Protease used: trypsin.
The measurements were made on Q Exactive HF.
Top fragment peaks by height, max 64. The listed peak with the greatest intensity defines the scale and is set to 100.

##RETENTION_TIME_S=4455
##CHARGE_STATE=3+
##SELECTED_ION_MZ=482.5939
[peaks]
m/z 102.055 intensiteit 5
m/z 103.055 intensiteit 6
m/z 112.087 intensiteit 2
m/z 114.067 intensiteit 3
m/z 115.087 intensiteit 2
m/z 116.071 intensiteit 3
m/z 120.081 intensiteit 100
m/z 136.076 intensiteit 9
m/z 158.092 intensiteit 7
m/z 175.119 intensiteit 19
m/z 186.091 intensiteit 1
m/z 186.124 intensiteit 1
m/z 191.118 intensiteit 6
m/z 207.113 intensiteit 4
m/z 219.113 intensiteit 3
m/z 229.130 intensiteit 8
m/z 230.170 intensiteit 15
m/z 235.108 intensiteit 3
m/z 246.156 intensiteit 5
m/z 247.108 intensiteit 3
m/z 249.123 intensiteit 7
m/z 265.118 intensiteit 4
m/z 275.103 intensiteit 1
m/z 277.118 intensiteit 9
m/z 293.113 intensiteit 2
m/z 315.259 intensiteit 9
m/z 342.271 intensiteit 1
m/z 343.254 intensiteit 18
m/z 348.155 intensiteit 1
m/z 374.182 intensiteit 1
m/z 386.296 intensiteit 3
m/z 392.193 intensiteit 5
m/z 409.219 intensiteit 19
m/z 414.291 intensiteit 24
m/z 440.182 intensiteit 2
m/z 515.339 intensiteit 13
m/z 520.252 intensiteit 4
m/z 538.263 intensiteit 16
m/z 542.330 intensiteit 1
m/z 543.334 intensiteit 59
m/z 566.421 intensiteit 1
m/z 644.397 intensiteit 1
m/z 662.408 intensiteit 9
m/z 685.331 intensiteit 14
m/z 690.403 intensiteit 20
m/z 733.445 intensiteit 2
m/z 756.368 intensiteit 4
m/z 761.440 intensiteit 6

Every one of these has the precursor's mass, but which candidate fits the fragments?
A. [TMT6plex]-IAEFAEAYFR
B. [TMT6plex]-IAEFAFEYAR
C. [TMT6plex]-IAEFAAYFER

B: [TMT6plex]-IAEFAFEYAR. Matched b and y ions: 8 for A, 11 for B and 8 for C.

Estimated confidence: 0.99
Peak assignments: 102.055 is imm. E | 112.087 is imm. R-NH3 | 120.081 is imm. F | 136.076 is imm. Y | 158.092 is y1-NH3+ | 175.119 is y1+ | 191.118 is internal FA-CO | 207.113 is internal YA-CO | 219.113 is internal FA | 229.130 is y2-NH3+ | 230.170 is tag ion | 235.108 is internal YA | 246.156 is y2+ | 249.123 is internal EF-CO | 265.118 is internal EY-CO | 275.103 is internal EY-H2O | 277.118 is internal EF | 293.113 is internal EY | 315.259 is a1+ | 343.254 is b1+ | 348.155 is internal AEF | 386.296 is a2+ | 392.193 is y3-NH3+ | 409.219 is y3+ | 414.291 is b2+ | 440.182 is internal FEY | 515.339 is a3+ | 520.252 is y4-H2O+ | 538.263 is y4+ | 543.334 is b3+ | 662.408 is a4+ | 685.331 is y5+ | 690.403 is b4+ | 733.445 is a5+ | 756.368 is y6+ | 761.440 is b5+